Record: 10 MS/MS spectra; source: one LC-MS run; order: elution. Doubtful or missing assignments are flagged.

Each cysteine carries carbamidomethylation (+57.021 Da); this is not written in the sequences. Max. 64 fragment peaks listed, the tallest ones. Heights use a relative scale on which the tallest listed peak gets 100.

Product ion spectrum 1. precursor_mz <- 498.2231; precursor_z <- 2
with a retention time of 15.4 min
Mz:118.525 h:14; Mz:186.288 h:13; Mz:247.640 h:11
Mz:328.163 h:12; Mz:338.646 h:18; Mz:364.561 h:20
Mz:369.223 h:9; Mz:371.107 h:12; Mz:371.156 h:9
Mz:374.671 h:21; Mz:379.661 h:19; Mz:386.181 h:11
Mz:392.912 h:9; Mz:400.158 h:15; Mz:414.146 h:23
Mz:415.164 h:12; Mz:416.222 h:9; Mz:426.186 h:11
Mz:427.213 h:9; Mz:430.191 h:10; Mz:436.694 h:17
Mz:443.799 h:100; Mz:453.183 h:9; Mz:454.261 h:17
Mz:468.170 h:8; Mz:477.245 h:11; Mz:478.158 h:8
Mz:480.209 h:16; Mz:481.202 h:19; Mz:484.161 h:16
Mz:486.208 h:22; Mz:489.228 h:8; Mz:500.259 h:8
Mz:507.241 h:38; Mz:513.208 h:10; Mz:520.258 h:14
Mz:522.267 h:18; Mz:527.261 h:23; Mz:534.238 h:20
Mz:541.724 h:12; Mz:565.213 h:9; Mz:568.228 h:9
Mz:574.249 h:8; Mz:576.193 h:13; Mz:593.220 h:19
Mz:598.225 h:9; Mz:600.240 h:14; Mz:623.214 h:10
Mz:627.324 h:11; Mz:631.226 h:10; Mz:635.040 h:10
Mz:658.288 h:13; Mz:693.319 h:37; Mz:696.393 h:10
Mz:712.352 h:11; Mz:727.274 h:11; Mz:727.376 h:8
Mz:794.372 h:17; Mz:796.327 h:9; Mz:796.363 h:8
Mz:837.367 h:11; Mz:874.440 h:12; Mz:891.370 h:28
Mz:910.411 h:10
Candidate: unidentified

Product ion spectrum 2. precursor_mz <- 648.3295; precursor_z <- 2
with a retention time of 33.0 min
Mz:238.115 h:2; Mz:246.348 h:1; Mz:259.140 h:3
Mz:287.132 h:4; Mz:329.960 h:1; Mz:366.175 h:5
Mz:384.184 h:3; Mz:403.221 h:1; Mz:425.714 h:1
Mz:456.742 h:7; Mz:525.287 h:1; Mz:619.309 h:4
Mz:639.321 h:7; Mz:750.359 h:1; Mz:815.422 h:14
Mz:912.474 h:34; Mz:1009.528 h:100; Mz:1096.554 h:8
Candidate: AGASPPPVSELDR (fairly high, 90%)
Calculated mass: 1294.6517 Da
Error: -5.6 ppm
Protein's organism: Homo sapiens
Fragment annotation: 403.221: y3, 619.309: y5, 815.422: y7, 912.474: y8, 456.742: y8 2+, 1009.528: y9, 1096.554: y10, 287.132: b4, 384.184: b5, 366.175: b5-H2O, 259.140: a4, 639.321: p-H2O 2+

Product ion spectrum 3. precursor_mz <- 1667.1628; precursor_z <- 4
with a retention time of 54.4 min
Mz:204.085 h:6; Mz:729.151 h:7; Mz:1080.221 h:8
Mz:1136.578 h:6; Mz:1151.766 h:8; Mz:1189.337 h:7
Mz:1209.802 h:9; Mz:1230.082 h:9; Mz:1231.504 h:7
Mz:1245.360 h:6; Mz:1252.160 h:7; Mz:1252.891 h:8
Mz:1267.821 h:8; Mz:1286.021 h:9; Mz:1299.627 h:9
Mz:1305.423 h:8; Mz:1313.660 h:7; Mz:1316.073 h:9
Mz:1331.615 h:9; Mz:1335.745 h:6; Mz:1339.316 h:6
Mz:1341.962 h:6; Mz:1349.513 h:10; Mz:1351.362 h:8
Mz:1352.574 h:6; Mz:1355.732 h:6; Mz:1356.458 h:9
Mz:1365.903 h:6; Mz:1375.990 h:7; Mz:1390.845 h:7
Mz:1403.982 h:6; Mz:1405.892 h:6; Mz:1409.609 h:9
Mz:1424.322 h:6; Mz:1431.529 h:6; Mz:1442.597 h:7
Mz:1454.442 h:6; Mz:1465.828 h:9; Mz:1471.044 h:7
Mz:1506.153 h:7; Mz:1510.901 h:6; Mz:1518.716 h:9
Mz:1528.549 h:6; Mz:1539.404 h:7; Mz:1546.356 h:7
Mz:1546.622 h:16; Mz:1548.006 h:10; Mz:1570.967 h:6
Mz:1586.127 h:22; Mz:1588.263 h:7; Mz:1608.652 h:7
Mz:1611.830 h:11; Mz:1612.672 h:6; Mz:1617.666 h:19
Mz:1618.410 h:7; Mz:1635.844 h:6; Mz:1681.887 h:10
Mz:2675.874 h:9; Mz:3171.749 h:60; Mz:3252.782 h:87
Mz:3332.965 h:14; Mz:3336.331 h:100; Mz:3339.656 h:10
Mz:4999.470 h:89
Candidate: no reliable match

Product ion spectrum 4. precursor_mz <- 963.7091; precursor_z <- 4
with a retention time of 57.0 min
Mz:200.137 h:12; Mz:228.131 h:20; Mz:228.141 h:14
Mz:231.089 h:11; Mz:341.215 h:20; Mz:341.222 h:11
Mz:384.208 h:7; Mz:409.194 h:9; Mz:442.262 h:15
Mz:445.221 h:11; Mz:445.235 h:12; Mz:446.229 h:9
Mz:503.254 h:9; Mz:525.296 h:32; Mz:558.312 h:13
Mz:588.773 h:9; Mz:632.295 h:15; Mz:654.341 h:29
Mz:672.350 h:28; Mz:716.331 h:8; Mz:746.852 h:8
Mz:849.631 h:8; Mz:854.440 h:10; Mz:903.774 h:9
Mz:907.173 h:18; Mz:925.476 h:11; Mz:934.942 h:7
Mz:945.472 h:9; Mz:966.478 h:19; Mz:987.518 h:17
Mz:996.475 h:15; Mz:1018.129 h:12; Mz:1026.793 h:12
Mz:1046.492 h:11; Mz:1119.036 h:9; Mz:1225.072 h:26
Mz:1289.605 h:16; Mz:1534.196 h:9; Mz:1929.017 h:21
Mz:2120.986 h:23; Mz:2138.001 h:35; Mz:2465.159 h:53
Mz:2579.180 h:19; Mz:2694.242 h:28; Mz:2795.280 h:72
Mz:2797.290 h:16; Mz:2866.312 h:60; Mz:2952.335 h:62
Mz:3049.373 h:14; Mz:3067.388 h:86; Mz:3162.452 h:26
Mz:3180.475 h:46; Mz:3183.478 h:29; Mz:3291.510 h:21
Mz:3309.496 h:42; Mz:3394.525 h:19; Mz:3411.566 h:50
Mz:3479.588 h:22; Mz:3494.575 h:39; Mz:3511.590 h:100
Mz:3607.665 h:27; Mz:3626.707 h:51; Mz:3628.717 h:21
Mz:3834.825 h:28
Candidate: NIITTELNSATDNPMVFANRGETVSGGNFHGEYPAK (fairly high, 90%)
Calculated mass: 3850.8221 Da
Error: -3.8 ppm
Protein's organism: Homo sapiens
Fragment annotation: 588.773: y11 2+, 632.295: y12 2+, 2138.001: y20, 1119.036: y21 2+, 2465.159: y23, 2579.180: y24, 2694.242: y25, 2795.280: y26, 2866.312: y27, 3067.388: y29, 1534.196: y29 2+, 3180.475: y30, 3309.496: y31, 3511.590: y33, 228.131: b2, 341.215: b3, 442.262: b4, 672.350: b6, 2120.986: y20-NH3, 3049.373: y29-H2O, 3162.452: y30-H2O, 3291.510: y31-H2O, 3494.575: y33-NH3, 3607.665: y34-NH3, 525.296: b5-H2O, 654.341: b6-H2O, 200.137: a2

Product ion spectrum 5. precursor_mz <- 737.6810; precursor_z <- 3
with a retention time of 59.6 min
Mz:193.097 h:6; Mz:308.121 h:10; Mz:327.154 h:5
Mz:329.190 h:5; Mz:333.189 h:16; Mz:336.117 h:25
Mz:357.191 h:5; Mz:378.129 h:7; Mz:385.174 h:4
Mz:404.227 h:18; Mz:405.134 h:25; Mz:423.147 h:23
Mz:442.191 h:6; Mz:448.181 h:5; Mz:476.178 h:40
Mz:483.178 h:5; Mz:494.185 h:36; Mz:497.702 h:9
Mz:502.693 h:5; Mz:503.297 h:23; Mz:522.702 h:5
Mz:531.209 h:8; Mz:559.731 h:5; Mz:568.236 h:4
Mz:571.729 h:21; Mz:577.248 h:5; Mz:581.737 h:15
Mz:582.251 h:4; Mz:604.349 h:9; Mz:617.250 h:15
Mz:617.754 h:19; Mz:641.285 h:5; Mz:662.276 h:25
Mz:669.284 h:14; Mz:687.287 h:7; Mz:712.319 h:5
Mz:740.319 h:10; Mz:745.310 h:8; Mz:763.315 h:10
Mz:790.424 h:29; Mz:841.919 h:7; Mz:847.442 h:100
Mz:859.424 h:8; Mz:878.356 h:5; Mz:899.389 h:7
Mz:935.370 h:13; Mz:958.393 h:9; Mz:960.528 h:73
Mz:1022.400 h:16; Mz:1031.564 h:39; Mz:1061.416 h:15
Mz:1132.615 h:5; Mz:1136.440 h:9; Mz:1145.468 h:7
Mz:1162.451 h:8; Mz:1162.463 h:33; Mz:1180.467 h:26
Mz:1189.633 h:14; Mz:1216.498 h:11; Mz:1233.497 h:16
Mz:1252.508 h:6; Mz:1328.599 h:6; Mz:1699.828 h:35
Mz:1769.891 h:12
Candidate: unknown

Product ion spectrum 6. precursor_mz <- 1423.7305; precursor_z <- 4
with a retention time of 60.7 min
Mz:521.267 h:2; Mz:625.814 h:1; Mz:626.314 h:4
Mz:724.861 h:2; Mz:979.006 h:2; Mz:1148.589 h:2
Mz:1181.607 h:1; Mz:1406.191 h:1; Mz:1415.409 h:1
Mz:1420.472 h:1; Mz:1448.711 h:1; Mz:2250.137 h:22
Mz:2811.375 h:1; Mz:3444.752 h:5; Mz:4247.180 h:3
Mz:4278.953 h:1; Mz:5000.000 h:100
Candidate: no confident match

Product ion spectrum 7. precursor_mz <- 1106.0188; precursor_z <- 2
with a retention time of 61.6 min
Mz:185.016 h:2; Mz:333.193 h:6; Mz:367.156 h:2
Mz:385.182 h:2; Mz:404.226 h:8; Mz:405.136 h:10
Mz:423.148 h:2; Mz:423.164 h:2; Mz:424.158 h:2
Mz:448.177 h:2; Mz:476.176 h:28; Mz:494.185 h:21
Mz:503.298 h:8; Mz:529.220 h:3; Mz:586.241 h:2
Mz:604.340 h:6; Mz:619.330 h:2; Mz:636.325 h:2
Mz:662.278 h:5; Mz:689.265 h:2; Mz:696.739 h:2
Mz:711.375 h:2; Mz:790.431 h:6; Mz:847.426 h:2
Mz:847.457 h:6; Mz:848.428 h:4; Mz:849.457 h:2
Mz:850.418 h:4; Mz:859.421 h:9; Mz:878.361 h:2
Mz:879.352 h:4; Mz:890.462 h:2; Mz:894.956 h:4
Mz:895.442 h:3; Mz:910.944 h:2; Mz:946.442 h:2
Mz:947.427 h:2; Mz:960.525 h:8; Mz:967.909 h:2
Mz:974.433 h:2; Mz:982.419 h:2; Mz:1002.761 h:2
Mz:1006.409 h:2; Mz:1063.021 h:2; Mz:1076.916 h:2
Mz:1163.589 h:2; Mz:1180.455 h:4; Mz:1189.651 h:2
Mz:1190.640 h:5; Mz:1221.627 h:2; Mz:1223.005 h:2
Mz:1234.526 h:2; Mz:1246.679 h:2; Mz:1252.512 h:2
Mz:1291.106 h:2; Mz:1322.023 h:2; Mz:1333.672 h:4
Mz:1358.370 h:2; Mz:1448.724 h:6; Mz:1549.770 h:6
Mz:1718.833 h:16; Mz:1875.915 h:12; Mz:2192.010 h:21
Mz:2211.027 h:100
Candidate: no reliable match

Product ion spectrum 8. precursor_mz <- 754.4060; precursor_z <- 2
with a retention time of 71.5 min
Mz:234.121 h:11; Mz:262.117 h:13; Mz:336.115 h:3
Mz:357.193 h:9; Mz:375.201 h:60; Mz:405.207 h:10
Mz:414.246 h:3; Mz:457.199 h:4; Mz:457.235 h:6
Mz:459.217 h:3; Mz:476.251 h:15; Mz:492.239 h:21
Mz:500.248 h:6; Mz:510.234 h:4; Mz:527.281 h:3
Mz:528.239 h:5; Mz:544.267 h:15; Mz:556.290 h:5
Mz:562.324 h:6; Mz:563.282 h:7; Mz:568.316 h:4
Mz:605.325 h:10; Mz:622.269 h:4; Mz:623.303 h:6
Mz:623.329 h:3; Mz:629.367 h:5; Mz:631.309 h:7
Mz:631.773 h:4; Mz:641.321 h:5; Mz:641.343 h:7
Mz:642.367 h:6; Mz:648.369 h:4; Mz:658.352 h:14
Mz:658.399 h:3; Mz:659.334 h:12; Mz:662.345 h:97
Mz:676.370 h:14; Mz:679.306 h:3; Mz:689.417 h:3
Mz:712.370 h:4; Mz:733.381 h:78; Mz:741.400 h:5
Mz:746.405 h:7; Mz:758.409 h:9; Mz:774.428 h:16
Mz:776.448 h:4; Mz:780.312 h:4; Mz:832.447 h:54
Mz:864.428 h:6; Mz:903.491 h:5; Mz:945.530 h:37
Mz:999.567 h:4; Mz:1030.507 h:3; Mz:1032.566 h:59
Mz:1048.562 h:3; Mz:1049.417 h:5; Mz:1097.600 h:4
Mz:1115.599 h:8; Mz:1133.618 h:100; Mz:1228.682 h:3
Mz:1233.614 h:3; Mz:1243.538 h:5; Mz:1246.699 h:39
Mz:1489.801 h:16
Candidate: NFLTSLVAGLSTER (high, 99%)
Calculated mass: 1506.8042 Da
Error: -4.5 ppm
Protein's organism: Homo sapiens
Fragment annotation: 405.207: y3, 492.239: y4, 605.325: y5, 662.345: y6, 733.381: y7, 832.447: y8, 945.530: y9, 1032.566: y10, 1133.618: y11, 1246.699: y12, 262.117: b2, 375.201: b3, 476.251: b4, 563.282: b5, 676.370: b6, 903.491: b9, 1115.599: y11-H2O, 1228.682: y12-H2O, 357.193: b3-H2O, 459.217: b4-NH3, 658.352: b6-H2O, 659.334: b6-NH3, 758.409: b7-NH3, 234.121: a2, 648.369: a6

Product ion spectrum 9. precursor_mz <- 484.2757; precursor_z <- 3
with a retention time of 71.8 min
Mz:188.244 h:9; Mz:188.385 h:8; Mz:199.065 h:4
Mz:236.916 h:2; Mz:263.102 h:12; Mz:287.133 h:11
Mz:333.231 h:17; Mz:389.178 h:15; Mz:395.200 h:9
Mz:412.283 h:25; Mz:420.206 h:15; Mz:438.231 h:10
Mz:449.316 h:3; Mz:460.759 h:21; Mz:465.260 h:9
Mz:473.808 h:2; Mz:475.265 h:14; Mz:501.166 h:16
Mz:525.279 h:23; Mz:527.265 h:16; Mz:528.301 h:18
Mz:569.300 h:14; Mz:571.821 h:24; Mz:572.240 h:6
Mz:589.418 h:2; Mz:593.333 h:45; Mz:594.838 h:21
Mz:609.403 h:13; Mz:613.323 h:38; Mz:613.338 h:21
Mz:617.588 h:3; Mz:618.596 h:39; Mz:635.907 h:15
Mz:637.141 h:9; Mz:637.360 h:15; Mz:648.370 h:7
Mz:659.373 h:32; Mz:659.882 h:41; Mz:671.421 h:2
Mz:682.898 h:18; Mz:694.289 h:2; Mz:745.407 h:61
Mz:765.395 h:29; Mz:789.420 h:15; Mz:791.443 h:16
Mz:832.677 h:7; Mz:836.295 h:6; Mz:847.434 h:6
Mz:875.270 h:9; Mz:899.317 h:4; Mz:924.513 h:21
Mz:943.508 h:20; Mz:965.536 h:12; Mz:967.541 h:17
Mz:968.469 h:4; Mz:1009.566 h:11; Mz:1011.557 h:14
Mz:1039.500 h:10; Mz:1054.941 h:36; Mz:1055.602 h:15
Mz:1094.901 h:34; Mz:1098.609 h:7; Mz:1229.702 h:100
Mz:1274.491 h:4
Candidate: not identified

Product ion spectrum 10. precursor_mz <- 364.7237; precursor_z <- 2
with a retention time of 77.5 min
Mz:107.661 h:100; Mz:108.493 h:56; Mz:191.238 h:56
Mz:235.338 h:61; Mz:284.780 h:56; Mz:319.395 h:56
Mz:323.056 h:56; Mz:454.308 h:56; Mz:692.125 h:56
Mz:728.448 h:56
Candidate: ARLLAQG (very low, 15%) / ARIIAQG (very low, 15%)
Fragment annotation, assuming the first: 454.308: b4

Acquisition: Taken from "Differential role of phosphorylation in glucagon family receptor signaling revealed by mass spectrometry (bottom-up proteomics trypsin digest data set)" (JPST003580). The sample comes from Homo sapiens. The sample: strain: FreeStyle 293-F; material: cells; treatment: glucagon (1-29); dose: 1 µM; time: 10 min. Proteins were cut into peptides with trypsin.